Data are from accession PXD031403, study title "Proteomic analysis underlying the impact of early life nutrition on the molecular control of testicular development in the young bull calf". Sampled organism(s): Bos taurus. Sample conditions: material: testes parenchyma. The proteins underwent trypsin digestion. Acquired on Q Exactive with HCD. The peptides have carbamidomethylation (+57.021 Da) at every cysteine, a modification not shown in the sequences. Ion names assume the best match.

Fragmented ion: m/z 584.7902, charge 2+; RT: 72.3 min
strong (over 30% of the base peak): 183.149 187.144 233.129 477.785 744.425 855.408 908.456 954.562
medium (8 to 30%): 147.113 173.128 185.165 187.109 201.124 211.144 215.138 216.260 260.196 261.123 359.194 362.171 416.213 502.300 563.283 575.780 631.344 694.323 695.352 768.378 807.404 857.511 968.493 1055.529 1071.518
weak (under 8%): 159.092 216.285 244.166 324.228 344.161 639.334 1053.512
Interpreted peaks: 147.113 y1 +K; 359.194 y3 +PD; 416.213 y4 +G; 563.283 y5 +F; 694.323 y6 +M; 807.404 y7 +I; 908.456 y8 +T; 1071.518 y9 +Y; 261.123 b2 +PY; 362.171 b3 +T; 1053.512 y9-H2O; 344.161 b3-H2O; 233.129 a2; 575.780 parent-H2O(2+)
Peptide: PYTIMFGPDK
Estimated confidence: 99%
Other contenders: none found
Modifications: none
Elemental formula: C55H81N11O15S
Calculated mass: 1167.5634 Da
Precursor mass error: +2.1 ppm
Bonds covered: 8 of 9
From protein: Calnexin (CANX, A7Z066)
Protein positions: 185-194
Species: Bos taurus
Precursor neutral mass: 1167.566 Da
Termini: one end was not made by the enzyme
Order taken from the database: P8-D9